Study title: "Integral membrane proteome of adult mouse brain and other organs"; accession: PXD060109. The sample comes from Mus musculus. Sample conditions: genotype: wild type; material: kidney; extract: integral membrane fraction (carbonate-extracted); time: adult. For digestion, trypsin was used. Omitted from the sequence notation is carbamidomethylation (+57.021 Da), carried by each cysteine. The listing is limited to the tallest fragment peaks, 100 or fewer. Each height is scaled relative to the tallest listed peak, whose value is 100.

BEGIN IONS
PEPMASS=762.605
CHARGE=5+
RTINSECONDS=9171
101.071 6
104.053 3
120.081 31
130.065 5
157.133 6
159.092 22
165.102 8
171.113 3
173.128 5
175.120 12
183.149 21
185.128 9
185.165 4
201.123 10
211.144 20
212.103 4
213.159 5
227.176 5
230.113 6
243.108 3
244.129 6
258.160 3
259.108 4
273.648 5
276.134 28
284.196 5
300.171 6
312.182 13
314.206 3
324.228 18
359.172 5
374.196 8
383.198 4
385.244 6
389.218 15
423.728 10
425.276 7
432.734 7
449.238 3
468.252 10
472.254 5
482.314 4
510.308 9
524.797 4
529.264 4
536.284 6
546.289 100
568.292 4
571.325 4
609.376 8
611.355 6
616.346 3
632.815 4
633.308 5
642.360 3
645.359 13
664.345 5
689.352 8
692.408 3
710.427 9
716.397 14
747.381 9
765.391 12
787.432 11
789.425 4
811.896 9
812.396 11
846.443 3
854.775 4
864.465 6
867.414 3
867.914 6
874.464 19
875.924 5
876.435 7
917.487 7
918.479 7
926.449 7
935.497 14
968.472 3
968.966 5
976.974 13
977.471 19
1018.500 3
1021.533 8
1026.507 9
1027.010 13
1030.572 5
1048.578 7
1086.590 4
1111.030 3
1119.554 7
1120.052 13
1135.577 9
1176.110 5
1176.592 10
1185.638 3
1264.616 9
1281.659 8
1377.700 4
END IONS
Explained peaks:
Imm-Q	101.071
Imm-M	104.053
Imm-F	120.081
int AL-CO	157.133
Imm-W	159.092
int VA	171.113
int TV-CO	173.128
y_1	175.120
int PI-CO	183.149
int AL	185.128
int LV-CO	185.165
int TV	201.123
int PI	211.144
int QT-H2O	212.103
int LV	213.159
int IL	227.176
int QT	230.113
int QN	243.108
b_2-NH3	259.108
y_4^2	273.648
b_2	276.134
int VAL	284.196
int LW	300.171
y_2	312.182
int LVT	314.206
int PIL	324.228
int NML	359.172
int TVAL	385.244
b_3	389.218
int TPIL	425.276
y_3	449.238
int PILW	510.308
y_4-NH3	529.264
b_4	536.284
y_4	546.289
y_10^2	568.292
int PILWV	609.376
y_11^2	632.815
y_5	645.359
b_5	664.345
y_12^2	689.352
int PILWVT	710.427
y_6	716.397
b_6-H2O	747.381
b_6	765.391
y_7	787.432
y_14^2	811.896
y_14^2 iso1	812.396
b_7-H2O	846.443
b_7	864.465
y_15-NH3^2	867.414
y_15-NH3^2 iso1	867.914
y_8	874.464
y_15^2	875.924
b_8-H2O	917.487
b_8-NH3	918.479
y_16^2	926.449
b_8	935.497
y_17^2	976.974
y_17^2 iso1	977.471
y_9	1021.533
y_18^2	1026.507
y_18^2 iso1	1027.010
b_9-H2O	1030.572
b_9	1048.578
y_19-NH3^2	1111.030
y_19^2	1119.554
y_19^2 iso1	1120.052
y_10	1135.577
y_11	1264.616
y_12	1377.700
Candidate: FQLFQTVALVTPILWVTTQNMLENFSAAVPHHR - confident
Monoisotopic mass: 3807.9923 Da
Matched intensity: 83%
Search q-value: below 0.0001
Protein match: Solute carrier family 22 member 12 (Slc22a12, Q8CFZ5)
Species: Mus musculus